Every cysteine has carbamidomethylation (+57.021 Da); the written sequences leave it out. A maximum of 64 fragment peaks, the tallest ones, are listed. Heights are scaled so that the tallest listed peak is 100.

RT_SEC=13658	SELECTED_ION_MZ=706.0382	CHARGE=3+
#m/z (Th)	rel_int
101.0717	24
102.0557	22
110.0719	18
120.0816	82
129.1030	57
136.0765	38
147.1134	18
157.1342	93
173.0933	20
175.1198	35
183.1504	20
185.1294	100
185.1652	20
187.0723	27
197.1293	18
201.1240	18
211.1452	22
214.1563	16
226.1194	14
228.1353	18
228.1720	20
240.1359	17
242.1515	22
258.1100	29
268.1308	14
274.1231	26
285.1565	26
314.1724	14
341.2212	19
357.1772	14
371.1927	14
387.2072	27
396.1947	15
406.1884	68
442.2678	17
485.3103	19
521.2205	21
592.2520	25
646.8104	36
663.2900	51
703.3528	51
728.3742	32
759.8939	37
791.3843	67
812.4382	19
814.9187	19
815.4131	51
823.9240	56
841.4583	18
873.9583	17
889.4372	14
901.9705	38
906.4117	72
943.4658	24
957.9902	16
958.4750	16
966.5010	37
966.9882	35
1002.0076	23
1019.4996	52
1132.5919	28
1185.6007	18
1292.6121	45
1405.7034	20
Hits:
1. LAEGVQLLCLIDKAADACR | 0.99
Modifications: only the fixed ones
Error: +5.3 ppm
Intensity explained: 68%
Cleavages seen: 17 of 18
Protein: WD repeat-containing protein 11 (WDR11, Q9BZH6)
Position in protein: 1063-1081
Measured neutral mass: 2115.093 Da
Peak labels: 175.1198 [y1+] | 406.1884 [y3+] | 521.2205 [y4+] | 592.2520 [y5+] | 663.2900 [y6+] | 791.3843 [y7+] | 396.1947 [y7++] | 906.4117 [y8+] | 1019.4996 [y9+] | 1132.5919 [y10+] | 1292.6121 [y11+] | 646.8104 [y11++] | 1405.7034 [y12+] | 703.3528 [y12++] | 759.8939 [y13++] | 823.9240 [y14++] | 901.9705 [y16++] | 966.5010 [y17++] | 1002.0076 [y18++] | 185.1294 [b2+] | 314.1724 [b3+] | 371.1927 [b4+] | 814.9187 [y14-H2O++] | 815.4131 [y14-NH3++] | 157.1342 [a2+] | 187.0723 [int(EG)] | 214.1563 [int(QL-CO)] | 228.1353 [int(VQ)] | 242.1515 [int(QL)] | 258.1100 [int(AEG)] | 274.1231 [int(LC)] | 285.1565 [int(GVQ)] | 341.2212 [int(VQL)] | 357.1772 [int(AEGV)] | 387.2072 [int(LLC)] | 101.0717 [imm. Q] | 102.0557 [imm. E]

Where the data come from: Organism(s): Homo sapiens. The sample: material: cell line; strain: OVCA433. Enzyme used for proteolysis: trypsin. Precursors were fragmented using HCD.